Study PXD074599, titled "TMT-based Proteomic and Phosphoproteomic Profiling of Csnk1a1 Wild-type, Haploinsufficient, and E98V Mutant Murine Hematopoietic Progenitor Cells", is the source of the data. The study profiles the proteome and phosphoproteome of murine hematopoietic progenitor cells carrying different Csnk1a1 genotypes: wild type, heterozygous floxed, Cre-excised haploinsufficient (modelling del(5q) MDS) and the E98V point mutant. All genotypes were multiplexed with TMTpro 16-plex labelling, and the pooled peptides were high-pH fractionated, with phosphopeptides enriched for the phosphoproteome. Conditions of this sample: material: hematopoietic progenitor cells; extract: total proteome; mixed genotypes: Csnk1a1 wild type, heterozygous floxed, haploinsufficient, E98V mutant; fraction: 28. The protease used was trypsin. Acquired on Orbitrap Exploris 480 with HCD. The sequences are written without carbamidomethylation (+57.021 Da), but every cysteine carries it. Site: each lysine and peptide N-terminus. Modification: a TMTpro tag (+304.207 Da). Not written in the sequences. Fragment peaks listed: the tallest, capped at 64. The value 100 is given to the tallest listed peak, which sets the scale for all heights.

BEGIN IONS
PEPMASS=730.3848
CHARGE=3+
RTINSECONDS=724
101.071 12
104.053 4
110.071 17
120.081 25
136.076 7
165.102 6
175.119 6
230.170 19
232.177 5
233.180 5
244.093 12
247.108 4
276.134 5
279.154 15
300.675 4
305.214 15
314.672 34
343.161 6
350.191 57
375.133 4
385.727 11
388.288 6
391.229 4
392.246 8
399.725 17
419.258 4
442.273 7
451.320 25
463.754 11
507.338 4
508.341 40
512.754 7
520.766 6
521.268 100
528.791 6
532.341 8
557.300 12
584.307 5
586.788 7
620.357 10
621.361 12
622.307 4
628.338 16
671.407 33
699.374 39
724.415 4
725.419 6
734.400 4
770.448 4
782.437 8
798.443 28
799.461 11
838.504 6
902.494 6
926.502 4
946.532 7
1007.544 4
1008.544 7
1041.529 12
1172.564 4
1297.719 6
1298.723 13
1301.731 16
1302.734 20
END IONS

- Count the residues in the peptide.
  Length: 14 residues.

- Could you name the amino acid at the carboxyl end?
  K = lysine.

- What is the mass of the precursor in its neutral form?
  Result 2188.133 Da; calc: (m/z − 1.00728) × 3.

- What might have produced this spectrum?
  HDAAVQDMAFQYGK
Estimated confidence: high, 99%

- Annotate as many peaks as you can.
  101.071 is immonium Q | 104.053 is immonium M | 110.071 is immonium H | 120.081 is immonium F | 136.076 is immonium Y | 244.093 is QD internal | 276.134 is FQ internal | 279.154 is b2^2 | 305.214 is cleaved tag | 314.672 is b3^2 | 343.161 is VQD internal | 350.191 is b4^2 | 375.133 is QDM internal | 399.725 is b5^2 | 442.273 is b1 | 451.320 is y1 | 463.754 is b6^2 | 508.341 is y2 | 512.754 is b7-17^2 | 521.268 is b7^2 | 557.300 is b2 | 586.788 is b8^2 | 622.307 is b9^2 | 628.338 is b3 | 671.407 is y3 | 699.374 is b4 | 770.448 is a5 | 782.437 is y4-17 | 798.443 is b5 | 799.461 is y4 | 926.502 is b6 | 946.532 is y5 | 1041.529 is b7 | 1172.564 is b8

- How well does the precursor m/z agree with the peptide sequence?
  With a calculated m/z of 730.3817, the error comes to +4.3 ppm.